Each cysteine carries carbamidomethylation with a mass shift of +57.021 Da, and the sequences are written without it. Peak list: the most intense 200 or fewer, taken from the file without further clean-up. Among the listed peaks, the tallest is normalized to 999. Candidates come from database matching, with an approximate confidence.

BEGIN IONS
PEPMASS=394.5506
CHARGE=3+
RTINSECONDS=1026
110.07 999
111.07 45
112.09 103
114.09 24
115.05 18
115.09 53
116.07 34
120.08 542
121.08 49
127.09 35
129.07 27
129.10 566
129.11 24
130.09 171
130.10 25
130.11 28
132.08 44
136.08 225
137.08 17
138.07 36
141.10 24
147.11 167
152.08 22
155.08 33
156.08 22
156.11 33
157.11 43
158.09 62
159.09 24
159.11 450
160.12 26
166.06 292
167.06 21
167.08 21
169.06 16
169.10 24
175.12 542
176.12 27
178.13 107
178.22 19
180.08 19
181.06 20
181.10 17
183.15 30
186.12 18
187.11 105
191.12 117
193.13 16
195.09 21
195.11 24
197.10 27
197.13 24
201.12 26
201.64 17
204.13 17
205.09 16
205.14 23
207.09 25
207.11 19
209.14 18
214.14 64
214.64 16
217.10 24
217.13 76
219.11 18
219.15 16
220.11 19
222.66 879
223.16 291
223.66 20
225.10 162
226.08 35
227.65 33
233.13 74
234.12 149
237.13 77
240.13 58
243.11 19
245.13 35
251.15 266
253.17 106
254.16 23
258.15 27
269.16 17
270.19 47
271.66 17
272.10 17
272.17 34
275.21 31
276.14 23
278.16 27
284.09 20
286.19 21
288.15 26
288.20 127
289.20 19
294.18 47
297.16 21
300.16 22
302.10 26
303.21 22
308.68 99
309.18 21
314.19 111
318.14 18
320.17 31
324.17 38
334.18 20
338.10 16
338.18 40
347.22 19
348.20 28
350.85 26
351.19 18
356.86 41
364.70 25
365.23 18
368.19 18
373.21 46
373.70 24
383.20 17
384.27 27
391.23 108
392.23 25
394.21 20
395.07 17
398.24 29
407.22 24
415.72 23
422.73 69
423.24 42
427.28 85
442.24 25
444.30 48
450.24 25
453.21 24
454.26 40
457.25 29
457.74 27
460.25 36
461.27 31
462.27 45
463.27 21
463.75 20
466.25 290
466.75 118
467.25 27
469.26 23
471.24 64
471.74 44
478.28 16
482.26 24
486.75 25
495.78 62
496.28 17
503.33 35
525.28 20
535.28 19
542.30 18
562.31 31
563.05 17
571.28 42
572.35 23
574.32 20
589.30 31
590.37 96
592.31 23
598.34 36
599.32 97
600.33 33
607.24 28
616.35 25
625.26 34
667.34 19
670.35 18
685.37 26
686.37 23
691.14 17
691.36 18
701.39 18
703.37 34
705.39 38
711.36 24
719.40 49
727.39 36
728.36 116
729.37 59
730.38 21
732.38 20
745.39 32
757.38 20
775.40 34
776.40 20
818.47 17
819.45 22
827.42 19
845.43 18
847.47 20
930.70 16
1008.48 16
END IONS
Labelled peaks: 110.07 is H immonium | 111.07 is H immonium iso1 | 112.09 is R-17 immonium | 129.11 is R immonium | 157.11 is y1-18 | 158.09 is y1-17 | 159.11 is internal SV-28 | 160.12 is internal SV-28 iso1 | 169.10 is internal SV-18 | 175.12 is y1 | 187.11 is internal SV | 197.10 is internal HS-28 | 207.09 is internal HS-18 | 214.14 is y3-17^2+ | 214.64 is y3-17^2+ iso1 | 222.66 is y3^2+ | 223.16 is y3^2+ iso1 | 223.66 is y3^2+ iso2 | 225.10 is internal HS | 251.15 is b2 | 270.19 is internal LR | 271.66 is y4-17^2+ | 284.09 is internal EGD-18 | 302.10 is internal EGD | 308.68 is y5^2+ | 309.18 is y5^2+ iso1 | 314.19 is y2-17 | 320.17 is b3-18 | 324.17 is internal HSV | 338.18 is b3 | 356.86 is y9^3+ | 422.73 is y7^2+ | 423.24 is y7^2+ iso1 | 427.28 is y3-17 | 442.24 is internal GDLR | 444.30 is y3 | 453.21 is internal HSVE | 457.25 is y8-18^2+ | 466.25 is y8^2+ | 466.75 is y8^2+ iso1 | 467.25 is y8^2+ iso2 | 542.30 is y4-17 | 598.34 is y5-18 | 599.32 is y5-17 | 600.33 is y5-17 iso1 | 616.35 is y5 | 727.39 is y6-18 | 728.36 is y6-17 | 729.37 is y6-17 iso1 | 745.39 is y6
What it could be:
1. IHSVEGDLRR, 99%
Mods: none; Molecular formula: C49H84N18O16; Calculated monoisotopic mass: 1180.6313 Da; Precursor error: -1.1 ppm; Bond coverage: 7 of 9; Measured neutral mass: 1180.630 Da; Stretches of unproven order: G6-D7, L8-R9
Further peaks fit a co-eluting peptide: KVHIGEKPFK/3 at m/z 394.90, with 147.11 is y1 | 294.18 is y2 | 365.23 is b3 | 391.23 is y3 | 705.39 is y6 | 818.47 is y7

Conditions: Sample conditions: run type: standard. Peptides were fragmented with HCD. Origin: chemical peptide synthesis.